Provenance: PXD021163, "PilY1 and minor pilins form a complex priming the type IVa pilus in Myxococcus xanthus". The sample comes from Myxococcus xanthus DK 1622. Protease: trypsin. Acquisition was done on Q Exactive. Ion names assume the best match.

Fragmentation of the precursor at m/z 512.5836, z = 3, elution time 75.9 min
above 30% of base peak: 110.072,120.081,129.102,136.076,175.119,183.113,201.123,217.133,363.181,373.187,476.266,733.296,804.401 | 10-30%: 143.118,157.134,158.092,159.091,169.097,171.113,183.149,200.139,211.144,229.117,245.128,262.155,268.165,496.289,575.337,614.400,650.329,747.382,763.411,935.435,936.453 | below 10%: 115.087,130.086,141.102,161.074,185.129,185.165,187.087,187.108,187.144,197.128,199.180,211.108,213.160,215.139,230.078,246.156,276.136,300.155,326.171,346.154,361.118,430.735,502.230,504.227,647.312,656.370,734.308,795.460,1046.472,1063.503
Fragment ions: 175.12 [y1 +R] | 363.18 [y3 +GM] | 476.27 [y4 +I] | 575.34 [y5 +V] | 747.38 [y7 +GD] | 804.40 [y8 +G] | 935.44 [y9 +M] | 1063.50 [y10 +Q] | 229.12 [b2 +EV] | 326.17 [b3 +P] | 158.09 [y1-NH3] | 346.15 [y3-NH3] | 1046.47 [y10-NH3] | 211.11 [b2-H2O] | 201.12 [a2] | 143.12 [int IG-CO] | 171.11 [int IG] | 185.17 [int VI-CO] | 197.13 [int VP] | 213.16 [int VI] | 217.13 [int PF-CO] | 230.08 [int GGD] | 245.13 [int PF] | 276.14 [int FQ] | 361.12 [int MGGD] | 373.19 [int PFQ] | 504.23 [int PFQM] | 120.08 [immonium F]
Proposed peptide: EVPFQMGGDVIGMR 99%
Chemical formula: C66H106N18O20S2; Explained intensity: 60%; Protein match: DAGKc domain-containing protein (MXAN_7193, Q1CWB7); Protein positions: 303-316; Protein's organism: Myxococcus xanthus; Residues whose order the peaks leave open: E1-V2, G8-D9, G12-M13